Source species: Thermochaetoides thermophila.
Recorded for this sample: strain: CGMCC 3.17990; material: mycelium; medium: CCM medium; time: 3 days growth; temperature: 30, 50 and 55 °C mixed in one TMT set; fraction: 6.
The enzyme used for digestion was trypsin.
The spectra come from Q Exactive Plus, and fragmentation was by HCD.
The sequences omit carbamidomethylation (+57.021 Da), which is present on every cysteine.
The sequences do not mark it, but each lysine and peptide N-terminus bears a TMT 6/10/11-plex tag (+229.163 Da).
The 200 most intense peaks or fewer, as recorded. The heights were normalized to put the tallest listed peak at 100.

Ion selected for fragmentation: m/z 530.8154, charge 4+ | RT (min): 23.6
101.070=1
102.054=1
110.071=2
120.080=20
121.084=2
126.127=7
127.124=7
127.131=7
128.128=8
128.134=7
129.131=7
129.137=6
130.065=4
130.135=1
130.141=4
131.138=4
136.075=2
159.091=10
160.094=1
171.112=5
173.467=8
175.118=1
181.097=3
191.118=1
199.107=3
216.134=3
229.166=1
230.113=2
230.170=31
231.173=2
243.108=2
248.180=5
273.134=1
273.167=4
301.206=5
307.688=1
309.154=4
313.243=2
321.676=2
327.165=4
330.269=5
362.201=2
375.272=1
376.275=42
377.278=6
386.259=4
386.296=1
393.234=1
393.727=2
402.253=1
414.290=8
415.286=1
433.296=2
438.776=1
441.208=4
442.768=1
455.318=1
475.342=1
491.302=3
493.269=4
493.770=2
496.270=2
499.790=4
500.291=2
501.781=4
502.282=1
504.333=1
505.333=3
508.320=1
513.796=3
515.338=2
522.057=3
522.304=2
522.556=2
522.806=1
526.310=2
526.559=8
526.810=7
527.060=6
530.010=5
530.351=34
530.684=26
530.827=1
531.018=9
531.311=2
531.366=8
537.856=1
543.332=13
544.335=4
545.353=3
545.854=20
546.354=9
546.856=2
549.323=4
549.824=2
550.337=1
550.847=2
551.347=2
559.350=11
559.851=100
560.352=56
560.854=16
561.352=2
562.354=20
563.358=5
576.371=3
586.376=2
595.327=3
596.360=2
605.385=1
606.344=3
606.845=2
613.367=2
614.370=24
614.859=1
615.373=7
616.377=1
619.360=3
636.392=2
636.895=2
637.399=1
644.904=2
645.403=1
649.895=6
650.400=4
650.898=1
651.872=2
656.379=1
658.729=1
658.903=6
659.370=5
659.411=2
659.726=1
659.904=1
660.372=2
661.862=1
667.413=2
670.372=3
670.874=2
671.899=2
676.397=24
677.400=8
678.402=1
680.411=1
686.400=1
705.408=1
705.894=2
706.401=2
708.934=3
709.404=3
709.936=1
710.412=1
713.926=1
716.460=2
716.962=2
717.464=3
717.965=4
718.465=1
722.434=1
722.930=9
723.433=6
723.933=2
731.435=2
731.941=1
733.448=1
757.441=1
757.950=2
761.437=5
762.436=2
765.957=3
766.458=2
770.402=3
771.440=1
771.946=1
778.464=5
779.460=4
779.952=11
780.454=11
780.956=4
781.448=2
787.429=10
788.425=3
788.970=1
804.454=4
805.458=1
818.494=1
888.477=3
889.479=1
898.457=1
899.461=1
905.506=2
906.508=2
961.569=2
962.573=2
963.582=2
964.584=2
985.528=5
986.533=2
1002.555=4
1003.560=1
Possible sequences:
1. AIEAFKPTQNWK, very high, 99%
PTMs: only the fixed ones; Theoretical neutral mass: 2119.2398 Da; Explained intensity: 67%; Backbone bonds with an ion: 11 of 11; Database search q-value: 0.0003; From protein: Small ribosomal subunit protein mS29 (CTHT_0057250, G0SCH5); Organism: Chaetomium thermophilum; Precursor neutral mass: 2119.232 Da
Marked peaks:
376.275,y1 +K
562.354,y2 +W
676.397,y3 +N
804.454,y4 +Q
905.506,y5 +T
1002.555,y6 +P
501.781,y6++
680.411,y7++ +K
301.206,b1 +A
414.290,b2 +I
543.332,b3 +E
614.370,b4 +A
761.437,b5 +F
559.851,b6++ +K
658.903,b8++ +PT
722.930,b9++ +Q
779.952,b10++ +N
273.167,y2-NH3++
659.370,y3-NH3
787.429,y4-NH3
888.477,y5-NH3
985.528,y6-NH3
493.269,y6-NH3++
671.899,y7-NH3++
596.360,b4-H2O
550.847,b6-H2O++
649.895,b8-H2O++
713.926,b9-H2O++
771.440,b10-NH3++
386.296,a2
515.338,a3
586.376,a4
733.448,a5
526.310,p-H2O++++
526.559,p-NH3++++
171.112,internal PT-CO
181.097,internal PT-H2O
199.107,internal PT
230.113,internal TQ
243.108,internal QN
309.154,internal PTQ-H2O
327.165,internal PTQ
441.208,internal PTQN
455.318,internal KP
505.333,internal FK
576.371,internal AFK
705.408,internal EAFK
101.070,imm. Q
102.054,imm. E
120.080,imm. F
159.091,imm. W
230.170,whole tag
126.127,tag reporter
127.124,tag reporter
127.131,tag reporter
128.128,tag reporter
128.134,tag reporter
129.131,tag reporter
129.137,tag reporter
130.135,tag reporter
130.141,tag reporter
131.138,tag reporter
121.084,imm. F iso1
160.094,imm. W iso1
231.173,whole tag iso1
377.278,y1 iso1
493.770,y6-NH3++ iso1
502.282,y6++ iso1
526.810,p-NH3++++ iso1
527.060,p-NH3++++ iso2
544.335,b3 iso1
551.347,b6-H2O++ iso1
560.352,b6++ iso1
560.854,b6++ iso2
561.352,b6++ iso3
563.358,y2 iso1
615.373,b4 iso1
616.377,b4 iso2
650.400,b8-H2O++ iso1
650.898,b8-H2O++ iso2
677.400,y3 iso1
678.402,y3 iso2
723.433,b9++ iso1
723.933,b9++ iso2
762.436,b5 iso1
771.946,b10-NH3++ iso1
780.454,b10++ iso1
780.956,b10++ iso2
805.458,y4 iso1
889.479,y5-NH3 iso1
906.508,y5 iso1
986.533,y6-NH3 iso1
1003.560,y6 iso1